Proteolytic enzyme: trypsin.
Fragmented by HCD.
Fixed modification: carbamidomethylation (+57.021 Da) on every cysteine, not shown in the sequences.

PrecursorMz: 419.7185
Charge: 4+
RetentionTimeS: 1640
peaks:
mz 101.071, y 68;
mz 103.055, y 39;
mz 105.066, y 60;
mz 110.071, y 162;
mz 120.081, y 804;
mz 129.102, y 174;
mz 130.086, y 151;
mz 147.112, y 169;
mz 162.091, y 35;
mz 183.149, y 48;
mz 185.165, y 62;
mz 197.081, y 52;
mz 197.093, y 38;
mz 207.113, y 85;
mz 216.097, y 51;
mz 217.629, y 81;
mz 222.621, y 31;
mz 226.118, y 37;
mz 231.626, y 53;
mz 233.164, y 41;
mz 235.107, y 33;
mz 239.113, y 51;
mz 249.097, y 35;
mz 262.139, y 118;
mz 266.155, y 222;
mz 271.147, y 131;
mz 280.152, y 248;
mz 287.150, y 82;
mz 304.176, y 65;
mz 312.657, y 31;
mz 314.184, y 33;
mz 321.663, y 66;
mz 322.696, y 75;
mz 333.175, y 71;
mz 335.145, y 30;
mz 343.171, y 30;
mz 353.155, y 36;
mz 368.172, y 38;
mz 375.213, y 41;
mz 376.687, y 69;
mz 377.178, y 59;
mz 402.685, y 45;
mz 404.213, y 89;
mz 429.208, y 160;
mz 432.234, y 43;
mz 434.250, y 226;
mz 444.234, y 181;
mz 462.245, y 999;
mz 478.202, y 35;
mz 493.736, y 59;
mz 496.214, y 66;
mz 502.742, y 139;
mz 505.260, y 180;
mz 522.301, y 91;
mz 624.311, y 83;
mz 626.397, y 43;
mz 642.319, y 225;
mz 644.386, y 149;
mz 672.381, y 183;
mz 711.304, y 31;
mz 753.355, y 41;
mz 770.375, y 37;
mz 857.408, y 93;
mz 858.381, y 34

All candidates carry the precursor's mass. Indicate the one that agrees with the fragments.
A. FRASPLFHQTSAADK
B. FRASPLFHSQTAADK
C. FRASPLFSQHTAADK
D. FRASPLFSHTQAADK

The peptide is FRASPLFSQHTAADK (C).

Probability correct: 0.99
Matched peaks: [(147.112, "y1 +K"), (262.139, "y2 +D"), (333.175, "y3 +A"), (404.213, "y4 +A"), (505.260, "y5 +T"), (642.319, "y6 +H"), (321.663, "y6²⁺"), (770.375, "y7 +Q"), (857.408, "y8 +S"), (429.208, "y8²⁺"), (502.742, "y9²⁺ +F"), (304.176, "b2 +FR"), (375.213, "b3 +A"), (462.245, "b4 +S"), (231.626, "b4²⁺"), (280.152, "b5²⁺ +P"), (672.381, "b6 +L"), (129.102, "y1-H2O"), (130.086, "y1-NH3"), (624.311, "y6-H2O"), (312.657, "y6-H2O²⁺"), (753.355, "y7-NH3"), (376.687, "y7-H2O²⁺"), (377.178, "y7-NH3²⁺"), (493.736, "y9-H2O²⁺"), (287.150, "b2-NH3"), (444.234, "b4-H2O"), (222.621, "b4-H2O²⁺"), (271.147, "b5-H2O²⁺"), (434.250, "a4"), (644.386, "a6"), (207.113, "int FS-CO"), (216.097, "int SQ"), (235.107, "int FS"), (239.113, "int HT"), (335.145, "int SQH-H2O"), (353.155, "int SQH"), (101.071, "Q immonium"), (110.071, "H immonium"), (120.081, "F immonium")]